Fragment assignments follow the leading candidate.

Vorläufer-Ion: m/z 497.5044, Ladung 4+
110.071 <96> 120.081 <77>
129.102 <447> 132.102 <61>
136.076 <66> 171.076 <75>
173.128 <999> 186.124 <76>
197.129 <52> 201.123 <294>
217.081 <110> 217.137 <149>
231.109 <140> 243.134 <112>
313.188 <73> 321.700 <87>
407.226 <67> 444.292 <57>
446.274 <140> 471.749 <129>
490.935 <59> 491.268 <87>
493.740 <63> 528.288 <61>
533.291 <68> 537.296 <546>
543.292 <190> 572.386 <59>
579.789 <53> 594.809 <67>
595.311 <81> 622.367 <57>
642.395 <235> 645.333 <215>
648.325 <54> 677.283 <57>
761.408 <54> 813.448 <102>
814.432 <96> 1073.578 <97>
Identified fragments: y4+ = 446.27; y6+ +PV = 642.40; y6++ = 321.70; y15++ = 814.43; y15+++ = 543.29; y6-NH3++ = 313.19; a2+ = 217.14
Putative peptide: MLDPAEKDEKGMPVTARV
Estimated confidence: 60%
Alternatives: -
Neutral mass: 1985.988 Da

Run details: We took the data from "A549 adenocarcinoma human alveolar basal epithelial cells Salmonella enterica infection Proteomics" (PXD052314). The study's record names Escherichia coli and Homo sapiens. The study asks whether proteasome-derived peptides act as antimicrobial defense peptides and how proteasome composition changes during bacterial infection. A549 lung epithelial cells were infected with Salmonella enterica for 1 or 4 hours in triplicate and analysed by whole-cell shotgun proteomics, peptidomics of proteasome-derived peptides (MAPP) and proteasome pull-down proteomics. Sample conditions: strain: A549; material: cells. Proteolytic digestion was not part of the sample preparation. Precursors were fragmented using HCD; instrument: Orbitrap Exploris 480.